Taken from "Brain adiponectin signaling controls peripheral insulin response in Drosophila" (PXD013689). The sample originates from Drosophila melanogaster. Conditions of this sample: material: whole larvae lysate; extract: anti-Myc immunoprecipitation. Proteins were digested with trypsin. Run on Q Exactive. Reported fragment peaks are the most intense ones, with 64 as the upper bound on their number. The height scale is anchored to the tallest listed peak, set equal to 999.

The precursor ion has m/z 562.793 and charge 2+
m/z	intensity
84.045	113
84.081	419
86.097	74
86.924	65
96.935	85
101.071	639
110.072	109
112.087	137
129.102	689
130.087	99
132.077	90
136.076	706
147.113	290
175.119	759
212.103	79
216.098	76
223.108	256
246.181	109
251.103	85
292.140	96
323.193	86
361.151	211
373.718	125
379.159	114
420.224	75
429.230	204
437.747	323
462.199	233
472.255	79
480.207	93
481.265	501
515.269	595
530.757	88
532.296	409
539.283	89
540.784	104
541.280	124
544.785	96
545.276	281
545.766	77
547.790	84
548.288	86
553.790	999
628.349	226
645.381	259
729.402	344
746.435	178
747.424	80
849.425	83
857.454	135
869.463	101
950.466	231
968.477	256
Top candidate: YSQTIGGSRR [secure]
Modifications: none
Calculated monoisotopic mass: 1123.5734 Da
Backbone bonds with an ion: 6 of 9
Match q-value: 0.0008
From protein: Large ribosomal subunit protein eL15 (RpL15, O17445)
Precursor neutral mass: 1123.571 Da
Matched peaks:
84.045	113	imm(Q-NH3)
84.081	419	unknown
86.097	74	imm(L/I)
86.924	65	unknown
96.935	85	unknown
101.071	639	imm(Q)
110.072	109	unknown
112.087	137	imm(R-NH3)
129.102	689	unknown
130.087	99	unknown
132.077	90	unknown
136.076	706	imm(Y)
147.113	290	unknown
175.119	759	y1
212.103	79	unknown
216.098	76	internal-SQ
223.108	256	a2
246.181	109	unknown
251.103	85	b2
292.140	96	unknown
323.193	86	y6++
361.151	211	b3-H2O
373.718	125	y7++
379.159	114	b3
420.224	75	unknown
429.230	204	y8-NH3++
437.747	323	y8++
462.199	233	b4-H2O
472.255	79	y9-H2O++
480.207	93	b4
481.265	501	y9++
515.269	595	y5-NH3
530.757	88	unknown
532.296	409	y5
539.283	89	unknown
540.784	104	unknown
541.280	124	unknown
544.785	96	unknown
545.276	281	unknown
545.766	77	unknown
547.790	84	unknown
548.288	86	unknown
553.790	999	prec-H2O++
628.349	226	y6-NH3
645.381	259	y6
729.402	344	y7-NH3
746.435	178	y7
747.424	80	unknown
849.425	83	unknown
857.454	135	y8-NH3
869.463	101	unknown
950.466	231	b9
968.477	256	unknown